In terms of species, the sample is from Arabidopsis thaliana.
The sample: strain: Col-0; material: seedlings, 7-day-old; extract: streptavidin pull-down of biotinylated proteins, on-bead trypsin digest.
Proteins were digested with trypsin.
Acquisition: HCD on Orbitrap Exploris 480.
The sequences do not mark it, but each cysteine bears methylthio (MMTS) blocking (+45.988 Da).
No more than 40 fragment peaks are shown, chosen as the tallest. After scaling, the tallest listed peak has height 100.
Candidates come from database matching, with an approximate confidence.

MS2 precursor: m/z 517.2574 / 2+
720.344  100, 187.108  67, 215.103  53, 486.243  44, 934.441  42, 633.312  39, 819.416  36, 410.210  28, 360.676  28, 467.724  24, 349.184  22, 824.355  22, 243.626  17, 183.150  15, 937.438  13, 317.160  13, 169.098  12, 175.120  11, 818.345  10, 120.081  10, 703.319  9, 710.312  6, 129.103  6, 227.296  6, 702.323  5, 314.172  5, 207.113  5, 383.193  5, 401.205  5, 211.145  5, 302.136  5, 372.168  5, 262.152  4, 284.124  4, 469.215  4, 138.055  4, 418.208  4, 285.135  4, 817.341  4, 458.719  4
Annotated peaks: 720.344 -> y6; 187.108 -> a2; 215.103 -> b2; 486.243 -> y4; 934.441 -> y8; 633.312 -> y5; 819.416 -> y7; 410.210 -> y7 2+; 360.676 -> y6 2+; 467.724 -> y8 2+; 349.184 -> y3; 243.626 -> y4 2+; 317.160 -> y5 2+; 175.120 -> y1; 120.081 -> imm. F; 703.319 -> y6-NH3; 314.172 -> b3; 383.193 -> b4-H2O; 401.205 -> b4; 302.136 -> internal DVS; 372.168 -> internal SFH; 262.152 -> y2; 284.124 -> internal DVS-H2O; 469.215 -> y4-NH3; 285.135 -> internal FH; 458.719 -> y8-H2O 2+
Best match: VDVSFHSSR (confidence 0.99)
Modified residues: none
Chemical formula: C44H68N14O15
Mass error: +1.3 ppm